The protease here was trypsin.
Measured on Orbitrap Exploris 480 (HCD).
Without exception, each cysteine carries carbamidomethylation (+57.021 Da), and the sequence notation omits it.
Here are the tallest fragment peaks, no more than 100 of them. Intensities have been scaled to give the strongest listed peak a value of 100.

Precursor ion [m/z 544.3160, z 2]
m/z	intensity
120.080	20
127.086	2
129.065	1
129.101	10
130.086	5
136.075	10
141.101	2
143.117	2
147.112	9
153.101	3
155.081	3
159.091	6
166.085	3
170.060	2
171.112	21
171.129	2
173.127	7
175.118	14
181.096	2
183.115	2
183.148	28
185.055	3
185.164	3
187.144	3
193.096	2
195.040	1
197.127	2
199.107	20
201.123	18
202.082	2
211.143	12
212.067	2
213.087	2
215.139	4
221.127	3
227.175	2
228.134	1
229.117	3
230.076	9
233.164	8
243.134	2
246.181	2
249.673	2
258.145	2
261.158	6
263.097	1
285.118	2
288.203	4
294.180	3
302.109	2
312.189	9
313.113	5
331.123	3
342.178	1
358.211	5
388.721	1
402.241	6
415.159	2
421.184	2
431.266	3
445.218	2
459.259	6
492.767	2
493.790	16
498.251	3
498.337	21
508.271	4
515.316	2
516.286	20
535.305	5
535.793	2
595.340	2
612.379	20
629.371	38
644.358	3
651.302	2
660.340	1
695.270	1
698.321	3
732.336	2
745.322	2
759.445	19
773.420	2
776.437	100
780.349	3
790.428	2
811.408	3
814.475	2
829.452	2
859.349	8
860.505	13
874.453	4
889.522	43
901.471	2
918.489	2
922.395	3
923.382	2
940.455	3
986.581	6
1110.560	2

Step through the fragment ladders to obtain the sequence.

The precursor appears at m/z 544.3160 with charge 2+; its neutral mass is 1086.617 Da.

For the y series, read from the C-terminus and start from water plus a proton (19.018):
y1 175.118: +156.100 = R
y2 288.203: +113.085 = L/I
y3 402.241: +114.038 = N
y4 516.286: +114.045 = N
y5 629.371: +113.085 = L/I
y6 776.437: +147.066 = F
y7 889.522: +113.085 = L/I
y8 986.581: +97.059 = P
From the last y ion to the intact peptide (MH+): 101.04 = T

Starting from a proton (1.007), the b series reads from the N-terminus:
b2 199.107: +198.100 = a gap that could be P + T
b3 312.189: +113.082 = L/I
b4 459.259: +147.070 = F

The peptide in the match is TPIFINNIR, at 1086.619 Da by calculation. The masses do not tell L from I, so that choice is not read from the ladders.

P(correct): 99%
Fragment matches: 776.437 = y6, 889.522 = y7, 629.371 = y5, 183.148 = int(PI-CO), 171.112 = a2, 516.286 = y4, 199.107 = b2, 120.080 = Imm-F, 493.790 = y8²⁺, 175.118 = y1, 211.143 = int(PI), 312.189 = b3, 233.164 = int(IF-CO), 986.581 = y8, 402.241 = y3, 261.158 = int(IF), 459.259 = b4, 358.211 = int(PIF), 535.305 = precursor-H2O²⁺, 288.203 = y2, 294.180 = b3-H2O, 431.266 = a4, 181.096 = b2-H2O, 228.134 = int(IN), 342.178 = int(INN), 388.721 = y6²⁺